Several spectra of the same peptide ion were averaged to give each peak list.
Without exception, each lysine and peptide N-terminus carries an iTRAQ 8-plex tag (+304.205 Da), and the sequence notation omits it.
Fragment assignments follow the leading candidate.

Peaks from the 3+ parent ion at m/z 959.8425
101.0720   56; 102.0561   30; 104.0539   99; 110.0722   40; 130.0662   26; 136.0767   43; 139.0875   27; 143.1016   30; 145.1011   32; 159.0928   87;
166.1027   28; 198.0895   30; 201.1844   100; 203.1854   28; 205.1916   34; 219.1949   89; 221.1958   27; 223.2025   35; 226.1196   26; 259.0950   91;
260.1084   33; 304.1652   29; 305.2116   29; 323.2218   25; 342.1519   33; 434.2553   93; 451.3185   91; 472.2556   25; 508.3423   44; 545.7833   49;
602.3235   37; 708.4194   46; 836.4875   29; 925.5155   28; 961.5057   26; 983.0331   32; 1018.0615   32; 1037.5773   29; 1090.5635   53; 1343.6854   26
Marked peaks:
451.32,y1 +K
508.34,y2 +G
708.42,y4 +AE
836.49,y5 +Q
434.26,b1 +E
961.51,b6
1090.56,b7 +E
1343.69,b10-H2O
101.07,immonium Q
102.06,immonium E
136.08,immonium Y
159.09,immonium W
305.21,tag ion
Shortlist:
- EPVTTEELASFIAYWQAEGK (prob. 90%)
PTMs: only the fixed ones; Monoisotopic mass: 2876.5057 Da; Backbone bonds with an ion: 7 of 19; Organism: Escherichia coli

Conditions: The sample derives from Escherichia coli. Fragmented by HCD.